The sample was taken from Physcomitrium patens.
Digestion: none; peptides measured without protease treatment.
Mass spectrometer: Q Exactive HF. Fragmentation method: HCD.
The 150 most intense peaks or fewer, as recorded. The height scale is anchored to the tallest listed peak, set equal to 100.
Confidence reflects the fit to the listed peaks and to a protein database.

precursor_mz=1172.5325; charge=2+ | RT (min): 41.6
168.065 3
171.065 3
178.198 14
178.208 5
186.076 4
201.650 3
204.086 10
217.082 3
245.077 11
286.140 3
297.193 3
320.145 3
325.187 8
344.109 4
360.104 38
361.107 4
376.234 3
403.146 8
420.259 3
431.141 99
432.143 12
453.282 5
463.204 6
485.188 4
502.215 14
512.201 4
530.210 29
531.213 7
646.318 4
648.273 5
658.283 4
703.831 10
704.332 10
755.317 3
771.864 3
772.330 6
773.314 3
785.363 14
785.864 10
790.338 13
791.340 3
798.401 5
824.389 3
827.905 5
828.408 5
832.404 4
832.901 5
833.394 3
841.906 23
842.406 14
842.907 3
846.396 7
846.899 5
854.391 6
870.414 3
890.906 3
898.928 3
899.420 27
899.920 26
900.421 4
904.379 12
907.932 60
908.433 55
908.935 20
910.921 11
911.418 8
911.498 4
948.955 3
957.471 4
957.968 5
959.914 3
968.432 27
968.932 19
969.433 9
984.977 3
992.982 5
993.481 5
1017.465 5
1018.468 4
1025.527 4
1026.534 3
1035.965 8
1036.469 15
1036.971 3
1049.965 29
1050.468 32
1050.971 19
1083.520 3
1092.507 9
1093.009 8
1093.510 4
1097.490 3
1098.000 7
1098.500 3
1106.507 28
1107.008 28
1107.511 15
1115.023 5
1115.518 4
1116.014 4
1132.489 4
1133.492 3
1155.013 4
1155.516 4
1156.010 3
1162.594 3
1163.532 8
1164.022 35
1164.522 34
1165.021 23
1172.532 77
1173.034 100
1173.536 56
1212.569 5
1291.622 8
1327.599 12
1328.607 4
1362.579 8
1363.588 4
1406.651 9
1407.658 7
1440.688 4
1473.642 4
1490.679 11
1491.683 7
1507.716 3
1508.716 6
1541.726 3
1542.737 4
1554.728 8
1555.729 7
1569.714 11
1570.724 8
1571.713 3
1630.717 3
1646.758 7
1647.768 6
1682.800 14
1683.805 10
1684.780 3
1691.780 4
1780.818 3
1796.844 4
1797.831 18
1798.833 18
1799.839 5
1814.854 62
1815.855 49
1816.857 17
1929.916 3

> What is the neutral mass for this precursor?
Computed: 2343.050 Da. Method: (m/z − 1.00728) × 2.

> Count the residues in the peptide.
A total of 21 residues.

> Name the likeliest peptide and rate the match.
#1 DEDAVPAGVKTEDINHEDYLN (99%)

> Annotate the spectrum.
790.338 = y6; 904.379 = y7; 1017.465 = y8; 1132.489 = y9; 1362.579 = y11; 1490.679 = y12; 1646.758 = y14; 1814.854 = y16; 907.932 = y16++; 957.471 = y17++; 992.982 = y18++; 1115.023 = y20++; 245.077 = b2; 360.104 = b3; 431.141 = b4; 530.210 = b5; 755.317 = b8; 854.391 = b9; 1212.569 = b12; 1327.599 = b13; 1440.688 = b14; 1554.728 = b15; 1691.780 = b16; 846.396 = b16++; 910.921 = b17++; 968.432 = b18++; 1049.965 = b19++; 1106.507 = b20++; 772.330 = y6-H2O; 773.314 = y6-NH3; 1473.642 = y12-NH3; 1796.844 = y16-H2O; 1797.831 = y16-NH3; 898.928 = y16-H2O++; 899.420 = y16-NH3++; 948.955 = y17-NH3++; 512.201 = b5-H2O; 959.914 = b18-NH3++; 1097.490 = b20-H2O++; 1098.000 = b20-NH3++; 217.082 = a2; 403.146 = a4; 502.215 = a5; 1163.532 = parent-H2O++; 1164.022 = parent-NH3++; 1172.532 = parent++; 286.140 = int. DAV; 325.187 = int. VPAG; 453.282 = int. PAGVK; 361.107 = b3 iso1; 432.143 = b4 iso1; 531.213 = b5 iso1; 791.340 = y6 iso1; 846.899 = b16++ iso1; 899.920 = y16-NH3++ iso1; 900.421 = y16-NH3++ iso2; 908.433 = y16++ iso1; 908.935 = y16++ iso2; 911.418 = b17++ iso1; 957.968 = y17++ iso1; 968.932 = b18++ iso1; 969.433 = b18++ iso2; 993.481 = y18++ iso1; 1018.468 = y8 iso1; 1050.468 = b19++ iso1; 1050.971 = b19++ iso2; 1098.500 = b20-NH3++ iso1; 1107.008 = b20++ iso1; 1107.511 = b20++ iso2; 1115.518 = y20++ iso1; 1116.014 = y20++ iso2; 1133.492 = y9 iso1; 1164.522 = parent-NH3++ iso1; 1165.021 = parent-NH3++ iso2; 1173.034 = parent++ iso1; 1173.536 = parent++ iso2; 1328.607 = b13 iso1; 1363.588 = y11 iso1; 1491.683 = y12 iso1; 1555.729 = b15 iso1; 1647.768 = y14 iso1; 1798.833 = y16-NH3 iso1; 1799.839 = y16-NH3 iso2; 1815.855 = y16 iso1; 1816.857 = y16 iso2

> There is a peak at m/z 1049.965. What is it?
It is b19++ at m/z 1049.965: the first 19 residues (DEDAVPAGVKTEDINHEDY), charge 2+.

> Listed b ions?
b2, b3, b4, b5, b8, b9, b12, b13, b14, b15, b16, b17, b18, b19 and b20.